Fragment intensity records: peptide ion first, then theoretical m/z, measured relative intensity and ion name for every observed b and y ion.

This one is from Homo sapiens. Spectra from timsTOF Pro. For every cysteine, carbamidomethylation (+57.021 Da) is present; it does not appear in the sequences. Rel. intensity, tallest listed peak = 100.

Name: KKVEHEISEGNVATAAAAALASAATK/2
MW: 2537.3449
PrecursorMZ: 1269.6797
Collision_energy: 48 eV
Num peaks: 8
485.3082 93 b4
622.3671 93 b5
661.3879 83 y7
751.4097 98 b6
803.4622 22 y9
864.4938 100 b7
1080.5684 46 b9
1251.6328 52 b11

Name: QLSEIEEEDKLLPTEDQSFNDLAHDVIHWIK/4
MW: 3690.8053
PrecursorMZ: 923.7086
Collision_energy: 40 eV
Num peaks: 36
242.1499 80 b2
260.1969 67 y2
329.1819 100 b3
398.2474 9 y6^2+
446.2762 19 y3
458.2245 37 b4
524.2903 61 y8^2+
571.3086 57 b5
583.3351 69 y4
601.2828 86 b10^2+
616.3510 42 y10^2+
657.8248 59 b11^2+
696.4191 51 y5
700.3512 42 b6
714.3668 59 b12^2+
730.8859 43 y12^2+
795.4875 58 y6
804.4201 76 y13^2+
829.3938 41 b7
847.9361 51 y14^2+
910.5145 11 y7
911.9654 19 y15^2+
935.4518 29 b16^2+
958.4364 41 b8
969.4789 63 y16^2+
999.4811 72 b17^2+
1034.0001 49 y17^2+
1047.5735 23 y8
1073.4634 44 b9
1084.5240 9 y18^2+
1133.0504 42 y19^2+
1173.5529 55 b20^2+
1189.5924 62 y20^2+
1201.5582 9 b10
1246.1344 74 y21^2+
1310.1819 53 y22^2+

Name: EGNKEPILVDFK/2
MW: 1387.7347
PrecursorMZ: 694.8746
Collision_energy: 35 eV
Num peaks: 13
294.1812 78 y2
301.1143 28 b3
409.2082 80 y3
429.2092 65 b4
508.2766 100 y4
558.2518 60 b5
621.3607 48 y5
734.4447 24 y6
768.3887 10 b7
831.4975 61 y7
960.5400 18 y8
1088.6350 45 y9
1095.5681 32 b10

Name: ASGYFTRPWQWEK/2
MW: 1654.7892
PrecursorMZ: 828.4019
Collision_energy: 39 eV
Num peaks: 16
276.1554 30 y2
379.1612 27 b4
462.2347 100 y3
526.2296 28 b5
590.2933 33 y4
776.3726 5 y5
783.3784 64 b7
873.4254 26 y6
880.4312 5 b8
1029.5265 11 y7
1066.5105 45 b9
1130.5741 21 y8
1194.5691 26 b10
1277.6426 12 y9
1380.6484 12 b11
1509.6909 26 b12

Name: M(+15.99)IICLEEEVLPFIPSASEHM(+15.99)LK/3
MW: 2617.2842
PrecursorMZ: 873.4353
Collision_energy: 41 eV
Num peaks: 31
261.1267 21 b2
374.2108 56 b3
407.2323 10 y3
459.7211 100 y8^2+
508.2475 65 y9^2+
534.2415 24 b4
544.2912 34 y4
564.7896 45 y10^2+
638.3237 18 y11^2+
647.3255 22 b5
673.3338 17 y5
686.8501 34 y12^2+
743.3922 24 y13^2+
760.3658 20 y6
776.3681 10 b6
831.4029 9 y7
905.4107 38 b7
918.4349 30 y8
921.9689 14 y16^2+
986.4902 15 y17^2+
1015.4877 49 y9
1034.4532 42 b8
1043.0322 21 y18^2+
1106.5369 37 b19^2+
1123.0476 15 y19^2+
1128.5718 21 y10
1133.5217 18 b9
1179.5896 12 y20^2+
1246.6058 19 b10
1275.6401 12 y11
1372.6930 12 y12

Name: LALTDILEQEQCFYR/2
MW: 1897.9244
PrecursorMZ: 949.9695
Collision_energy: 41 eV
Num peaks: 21
298.2125 33 b3
338.1823 41 y2
399.2602 37 b4
485.2507 44 y3
514.2872 100 b5
627.3712 99 b6
645.2814 80 y4
740.4553 28 b7
773.3399 71 y5
869.4979 87 b8
902.3825 71 y6
997.5565 28 b9
1030.4410 33 y7
1126.5990 12 b10
1159.4836 27 y8
1254.6576 15 b11
1272.5677 33 y9
1385.6519 24 y10
1414.6882 6 b12
1500.6787 12 y11
1601.7264 24 y12

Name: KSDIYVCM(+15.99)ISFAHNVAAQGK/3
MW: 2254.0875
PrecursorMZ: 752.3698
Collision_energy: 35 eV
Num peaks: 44
331.1612 50 b3
332.1928 23 y3
403.2299 16 y4
412.7223 30 y8^2+
433.7075 20 b7^2+
444.2453 34 b4
448.2408 27 y9^2+
474.2671 64 y5
507.2252 29 b8^2+
521.7751 23 y10^2+
563.7672 20 b9^2+
565.2911 34 y11^2+
573.3355 45 y6
607.2832 48 b10^2+
607.3086 47 b5
621.8331 63 y12^2+
687.3784 74 y7
695.3508 37 y13^2+
706.3770 100 b6
716.3360 22 b12^2+
775.3661 22 y14^2+
784.8654 44 b13^2+
824.4373 48 y8
824.9003 27 y15^2+
841.8869 15 b14^2+
866.4077 9 b7
891.4211 28 b15^2+
895.4744 42 y9
906.4320 34 y16^2+
926.9396 20 b16^2+
962.4583 25 b17^2+
962.9741 40 y17^2+
1013.4431 40 b8
1020.4875 36 y18^2+
1026.4875 17 b18^2+
1042.5428 32 y10
1054.9983 36 b19^2+
1064.0035 20 y19^2+
1126.5271 29 b9
1129.5748 34 y11
1213.5592 24 b10
1242.6589 11 y12
1389.6943 12 y13
1431.6647 8 b12

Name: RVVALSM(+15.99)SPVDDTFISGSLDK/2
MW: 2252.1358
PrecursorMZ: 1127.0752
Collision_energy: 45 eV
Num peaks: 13
462.2558 44 y4
519.2773 97 y5
539.3664 76 b5
606.3093 65 y6
626.3984 51 b6
773.4338 17 b7
860.4658 59 b8
866.4618 44 y8
967.5095 40 y9
1082.5364 16 y10
1171.6140 100 b11
1387.6886 87 b13
1647.8411 87 b15

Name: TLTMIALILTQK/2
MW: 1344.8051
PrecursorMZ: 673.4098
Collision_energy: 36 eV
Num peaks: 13
275.1714 22 y2
316.1867 100 b3
376.2191 58 y3
447.2272 24 b4
489.3031 37 y4
560.3112 12 b5
602.3872 28 y5
715.4713 28 y6
744.4324 5 b7
786.5084 62 y7
899.5924 22 y8
1030.6329 20 y9
1131.6805 26 y10

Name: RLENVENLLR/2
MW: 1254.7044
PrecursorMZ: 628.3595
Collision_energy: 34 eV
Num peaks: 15
270.1924 100 b2
399.2350 47 b3
401.2871 64 y3
513.2780 38 b4
515.3300 54 y4
612.3464 74 b5
644.3726 21 y5
741.3890 57 b6
743.4410 47 y6
855.4319 52 b7
857.4839 49 y7
968.5160 46 b8
986.5266 58 y8
1081.6000 33 b9
1099.6106 53 y9

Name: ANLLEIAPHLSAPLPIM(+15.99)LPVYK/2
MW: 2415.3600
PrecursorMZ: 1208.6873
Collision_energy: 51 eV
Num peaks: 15
299.1714 86 b3
409.2445 23 y3
412.2554 23 b4
506.2973 100 y4
541.2980 52 b5
619.3813 78 y5
654.3821 22 b6
725.4192 54 b7
766.4167 43 y6
959.5309 29 b9
976.5536 19 y8
1072.6150 21 b10
1089.6377 50 y9
1159.6470 64 b11
1230.6841 69 b12

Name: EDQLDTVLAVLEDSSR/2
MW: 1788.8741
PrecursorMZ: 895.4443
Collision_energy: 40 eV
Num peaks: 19
349.1830 34 y3
373.1354 51 b3
464.2100 30 y4
486.2195 35 b4
593.2526 35 y5
601.2464 31 b5
702.2941 14 b6
706.3366 100 y6
801.3625 48 b7
805.4050 50 y7
876.4421 55 y8
914.4465 9 b8
985.4836 4 b9
989.5262 23 y9
1084.5521 16 b10
1088.5946 21 y10
1189.6423 8 y11
1304.6692 22 y12
1417.7533 19 y13